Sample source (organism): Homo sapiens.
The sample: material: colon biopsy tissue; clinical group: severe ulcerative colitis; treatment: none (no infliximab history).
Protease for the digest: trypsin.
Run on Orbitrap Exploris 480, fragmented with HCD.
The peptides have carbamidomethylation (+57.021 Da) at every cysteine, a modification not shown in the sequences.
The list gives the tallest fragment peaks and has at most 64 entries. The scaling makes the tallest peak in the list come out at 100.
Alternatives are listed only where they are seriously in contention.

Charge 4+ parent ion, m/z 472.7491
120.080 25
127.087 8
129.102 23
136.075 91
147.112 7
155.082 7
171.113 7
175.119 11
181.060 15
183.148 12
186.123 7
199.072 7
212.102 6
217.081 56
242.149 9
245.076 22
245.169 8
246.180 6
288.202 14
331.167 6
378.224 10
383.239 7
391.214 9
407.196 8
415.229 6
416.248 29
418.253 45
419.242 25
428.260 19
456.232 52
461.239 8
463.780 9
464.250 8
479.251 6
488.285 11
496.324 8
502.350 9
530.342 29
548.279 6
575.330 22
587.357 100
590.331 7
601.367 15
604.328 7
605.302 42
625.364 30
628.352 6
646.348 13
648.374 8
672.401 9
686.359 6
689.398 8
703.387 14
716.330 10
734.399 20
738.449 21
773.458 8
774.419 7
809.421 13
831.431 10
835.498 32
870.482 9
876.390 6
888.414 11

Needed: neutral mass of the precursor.
1886.967 Da [(m/z − 1.00728) × 4].

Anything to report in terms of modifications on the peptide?
No, there is none to report.

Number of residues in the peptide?
16 residues.

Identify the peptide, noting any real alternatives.
DEYGKPLSYPLEIHVK
Posterior probability: 99%
Alternative assignments: nothing close

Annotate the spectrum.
{"129.102": "y1-H2O", "136.075": "Y immonium", "147.112": "y1", "217.081": "a2", "245.076": "b2", "246.180": "y2", "383.239": "y3", "418.253": "y7++", "461.239": "int. PLSY", "496.324": "y4", "548.279": "b14+++", "590.331": "int. PLEIH", "625.364": "y5", "648.374": "y11++", "689.398": "int. PLEIHV", "738.449": "y6", "835.498": "y7"}

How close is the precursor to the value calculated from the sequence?
That is an error of -5.6 ppm, since the calculated m/z is 472.7517.

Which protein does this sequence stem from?
Cadherin-17 (CDH17, Q12864), residues 314 to 329.

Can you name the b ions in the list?
b2 and b14.

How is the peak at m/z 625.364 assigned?
Ion y5 is the peak at m/z 625.364: the last 5 residues (EIHVK), charge 1+.